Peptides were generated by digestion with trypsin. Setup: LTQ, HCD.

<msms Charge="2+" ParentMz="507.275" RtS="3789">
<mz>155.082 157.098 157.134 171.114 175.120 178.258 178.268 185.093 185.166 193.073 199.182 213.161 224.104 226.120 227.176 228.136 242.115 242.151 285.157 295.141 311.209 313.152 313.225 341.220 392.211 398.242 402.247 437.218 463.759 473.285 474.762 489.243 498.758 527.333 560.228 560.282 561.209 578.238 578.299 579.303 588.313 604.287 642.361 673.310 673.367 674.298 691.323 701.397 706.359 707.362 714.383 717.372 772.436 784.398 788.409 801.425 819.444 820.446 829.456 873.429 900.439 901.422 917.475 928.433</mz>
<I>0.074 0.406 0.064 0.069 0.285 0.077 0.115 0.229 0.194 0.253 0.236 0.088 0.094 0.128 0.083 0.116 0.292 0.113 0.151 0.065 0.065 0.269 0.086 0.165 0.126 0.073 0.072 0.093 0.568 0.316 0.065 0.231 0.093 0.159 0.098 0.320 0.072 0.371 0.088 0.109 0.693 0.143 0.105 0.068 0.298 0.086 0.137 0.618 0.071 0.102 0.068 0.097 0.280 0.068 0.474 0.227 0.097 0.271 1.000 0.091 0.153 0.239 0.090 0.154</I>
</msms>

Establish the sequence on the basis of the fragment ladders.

The precursor appears at m/z 507.275 with charge 2+; its neutral mass is 1012.535 Da.

y series, read from the C-terminus, beginning at water plus a proton (19.018):
y1 175.120: +156.102 = R
y3 402.247: +227.127 = a gap (could be A + R, or L/I + N, or Q + V, in either order)
y4 473.285: +71.038 = A
y5 588.313: +115.028 = D
y6 701.397: +113.084 = L/I
y7 772.436: +71.039 = A
y8 829.456: +57.020 = G
Delta (MH+ - last y): 184.09 = a gap (could be P + S, in either order)

From a start of one proton (1.007), the b ions read from the N-terminal end:
b2 185.093: +184.086 = a gap (could be P + S, in either order)
b3 242.115: +57.022 = G
b4 313.152: +71.037 = A

Together the steps give {184.086}GALDA{227.127}R, with each open stretch written as its mass. Any L could be I.

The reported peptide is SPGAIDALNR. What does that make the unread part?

The gap of 184.086 is SP, calculated 184.085.
The gap of 227.127 is LN, calculated 227.127.
The whole peptide comes to 1012.530 Da, against 1012.535 measured.

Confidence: confident, 99%
Peak labels:
y_1: 175.120
y_3: 402.247
y_4: 473.285
y_5: 588.313
y_6: 701.397
y_7: 772.436
y_8: 829.456
y_9 2+: 463.759
b_2: 185.093
b_3: 242.115
b_4: 313.152
b_3-H2O: 224.104
b_4-H2O: 295.141
a_2: 157.098
a_4: 285.157
p-NH3 2+: 498.758
internal-PG: 155.082
internal-PGA: 226.120
internal-LN: 228.136
internal-GAI: 242.151